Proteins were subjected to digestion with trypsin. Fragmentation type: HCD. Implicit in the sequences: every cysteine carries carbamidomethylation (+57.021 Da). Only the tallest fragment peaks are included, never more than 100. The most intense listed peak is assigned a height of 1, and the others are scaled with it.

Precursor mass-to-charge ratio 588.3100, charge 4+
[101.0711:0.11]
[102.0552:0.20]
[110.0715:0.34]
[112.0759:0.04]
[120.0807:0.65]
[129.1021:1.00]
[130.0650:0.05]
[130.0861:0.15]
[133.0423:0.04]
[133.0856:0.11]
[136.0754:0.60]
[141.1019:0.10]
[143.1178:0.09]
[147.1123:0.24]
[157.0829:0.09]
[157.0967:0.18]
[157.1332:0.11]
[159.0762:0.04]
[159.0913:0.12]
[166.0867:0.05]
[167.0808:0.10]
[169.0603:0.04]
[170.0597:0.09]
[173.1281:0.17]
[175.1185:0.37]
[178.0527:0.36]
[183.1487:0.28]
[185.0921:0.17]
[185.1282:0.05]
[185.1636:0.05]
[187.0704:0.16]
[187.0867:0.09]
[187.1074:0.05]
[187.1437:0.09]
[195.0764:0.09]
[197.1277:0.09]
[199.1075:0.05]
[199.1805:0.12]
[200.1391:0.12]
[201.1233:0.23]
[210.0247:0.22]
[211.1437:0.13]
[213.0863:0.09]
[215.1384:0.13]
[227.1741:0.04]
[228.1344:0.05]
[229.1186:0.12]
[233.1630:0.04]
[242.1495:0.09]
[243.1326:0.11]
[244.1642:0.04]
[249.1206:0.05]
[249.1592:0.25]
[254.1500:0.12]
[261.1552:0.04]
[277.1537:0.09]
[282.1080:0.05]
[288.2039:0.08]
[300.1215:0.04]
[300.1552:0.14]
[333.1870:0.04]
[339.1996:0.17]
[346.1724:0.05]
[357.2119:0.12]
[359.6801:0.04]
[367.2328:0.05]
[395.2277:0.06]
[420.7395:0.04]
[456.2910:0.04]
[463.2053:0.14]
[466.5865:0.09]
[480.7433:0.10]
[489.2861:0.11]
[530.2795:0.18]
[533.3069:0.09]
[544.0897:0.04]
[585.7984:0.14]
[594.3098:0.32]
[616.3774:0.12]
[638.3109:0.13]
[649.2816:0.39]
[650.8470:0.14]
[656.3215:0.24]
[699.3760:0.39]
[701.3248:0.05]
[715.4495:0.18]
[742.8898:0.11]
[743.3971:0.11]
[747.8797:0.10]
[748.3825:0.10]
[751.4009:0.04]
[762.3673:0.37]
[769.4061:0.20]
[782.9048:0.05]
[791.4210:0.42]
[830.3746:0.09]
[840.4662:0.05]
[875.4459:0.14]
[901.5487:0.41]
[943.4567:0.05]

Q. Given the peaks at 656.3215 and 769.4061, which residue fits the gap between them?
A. Difference 113.0846, in line with leucine or isoleucine (L/I) (residue mass 113.0841).

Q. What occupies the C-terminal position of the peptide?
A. R, arginine.

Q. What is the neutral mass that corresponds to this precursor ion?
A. Multiplying (m/z − 1.00728) by 4 gives a neutral mass of 2349.211 Da.

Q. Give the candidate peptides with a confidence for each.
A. KLDPDSIPSPIQVIENDRASR 0.90

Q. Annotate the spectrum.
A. y1 175.1185; y3 333.1870; y4 489.2861; y6 2+ 359.6801; y8 2+ 480.7433; y9 2+ 530.2795; y10 2+ 594.3098; y11 2+ 650.8470; y12 2+ 699.3760; y12 3+ 466.5865; y13 2+ 742.8898; y14 2+ 791.4210; b3 357.2119; b6 656.3215; b7 769.4061; y6-NH3 701.3248; y7-NH3 830.3746; y8-NH3 943.4567; y10-NH3 2+ 585.7984; y14-NH3 2+ 782.9048; b3-H2O 339.1996; b6-H2O 638.3109; b7-H2O 751.4009; internal IPSP 395.2277; immonium Q 101.0711; immonium E 102.0552; y13 2+ iso1 743.3971

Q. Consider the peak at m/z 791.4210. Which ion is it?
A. Ion: y14 2+. m/z: 791.4210. Corresponds to the last 14 residues (PSPIQVIENDRASR), charge 2+.

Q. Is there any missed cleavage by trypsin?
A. The sequence shows 2: after K1 and R18.